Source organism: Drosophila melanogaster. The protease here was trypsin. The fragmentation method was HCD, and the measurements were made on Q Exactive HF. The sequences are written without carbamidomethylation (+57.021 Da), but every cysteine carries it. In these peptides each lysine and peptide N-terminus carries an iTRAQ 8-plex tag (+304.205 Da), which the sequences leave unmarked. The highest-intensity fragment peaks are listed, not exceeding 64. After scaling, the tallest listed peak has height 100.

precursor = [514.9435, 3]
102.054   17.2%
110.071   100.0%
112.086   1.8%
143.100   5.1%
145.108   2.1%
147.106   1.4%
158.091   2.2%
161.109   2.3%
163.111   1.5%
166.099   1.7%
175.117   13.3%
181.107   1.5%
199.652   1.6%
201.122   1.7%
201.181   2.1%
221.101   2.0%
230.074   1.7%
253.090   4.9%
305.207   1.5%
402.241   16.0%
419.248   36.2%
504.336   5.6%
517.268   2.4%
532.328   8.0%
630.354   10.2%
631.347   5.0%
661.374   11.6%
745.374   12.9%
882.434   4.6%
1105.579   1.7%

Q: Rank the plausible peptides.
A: NLEHDLDNLR
Certainty: 99%

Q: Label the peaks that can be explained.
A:
- 102.054: Imm-E
- 110.071: Imm-H
- 112.086: Imm-R-NH3
- 158.091: y_1-NH3
- 175.117: y_1
- 230.074: int. DN
- 253.090: int. HD
- 305.207: cleaved tag
- 402.241: y_3
- 419.248: b_1
- 504.336: a_2
- 517.268: y_4
- 532.328: b_2
- 630.354: y_5
- 661.374: b_3
- 745.374: y_6
- 882.434: y_7

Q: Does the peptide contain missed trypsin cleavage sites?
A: No site was missed.

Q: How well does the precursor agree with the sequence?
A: m/z (calc) = 514.9441; error = -1.2 ppm.

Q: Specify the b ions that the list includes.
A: b1, b2 and b3.